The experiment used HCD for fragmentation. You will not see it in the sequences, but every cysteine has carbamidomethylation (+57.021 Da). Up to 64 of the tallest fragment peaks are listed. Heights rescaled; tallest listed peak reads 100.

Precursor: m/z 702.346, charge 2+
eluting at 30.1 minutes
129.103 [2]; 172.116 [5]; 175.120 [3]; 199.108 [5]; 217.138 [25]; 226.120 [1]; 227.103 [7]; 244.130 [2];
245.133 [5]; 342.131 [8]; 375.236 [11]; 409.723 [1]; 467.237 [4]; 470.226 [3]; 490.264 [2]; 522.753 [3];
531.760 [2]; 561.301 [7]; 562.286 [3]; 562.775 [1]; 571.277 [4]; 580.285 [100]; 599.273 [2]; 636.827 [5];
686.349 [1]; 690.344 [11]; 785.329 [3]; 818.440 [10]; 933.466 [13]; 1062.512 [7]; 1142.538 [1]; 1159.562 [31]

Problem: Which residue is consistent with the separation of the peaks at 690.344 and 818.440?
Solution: The distance between the peaks is 128.096, which fits the residue mass of lysine (K), 128.095.

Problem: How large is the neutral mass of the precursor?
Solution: It comes to 1402.677 Da, via (m/z − 1.00728) × 2.

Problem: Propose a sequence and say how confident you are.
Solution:
1. MLPEDKEADSLR, probability 0.99

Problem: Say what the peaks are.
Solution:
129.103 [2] ?; 172.116 [5] ?; 175.120 [3] y1; 199.108 [5] internal-PE-CO; 217.138 [25] a2; 226.120 [1] ?; 227.103 [7] internal-PE; 244.130 [2] internal-DK;
245.133 [5] b2; 342.131 [8] internal-PED; 375.236 [11] y3; 409.723 [1] y7++; 467.237 [4] y8++; 470.226 [3] internal-PEDK; 490.264 [2] y4; 522.753 [3] y9-H2O++;
531.760 [2] y9++; 561.301 [7] y5; 562.286 [3] ?; 562.775 [1] ?; 571.277 [4] y10-H2O++; 580.285 [100] y10++; 599.273 [2] internal-PEDKE; 636.827 [5] y11++;
686.349 [1] ?; 690.344 [11] y6; 785.329 [3] ?; 818.440 [10] y7; 933.466 [13] y8; 1062.512 [7] y9; 1142.538 [1] y10-NH3; 1159.562 [31] y10

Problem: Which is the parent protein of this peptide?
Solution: Cyclin-dependent kinase 13 (CDK13, Q14004), residues 615 to 626.

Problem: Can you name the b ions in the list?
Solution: b2.

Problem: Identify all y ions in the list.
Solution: y1, y3, y4, y5, y6, y7, y8, y9, y10 and y11.

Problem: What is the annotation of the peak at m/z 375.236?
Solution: The peak at m/z 375.236 belongs to y3, i.e. the last 3 residues (SLR), charge 1+.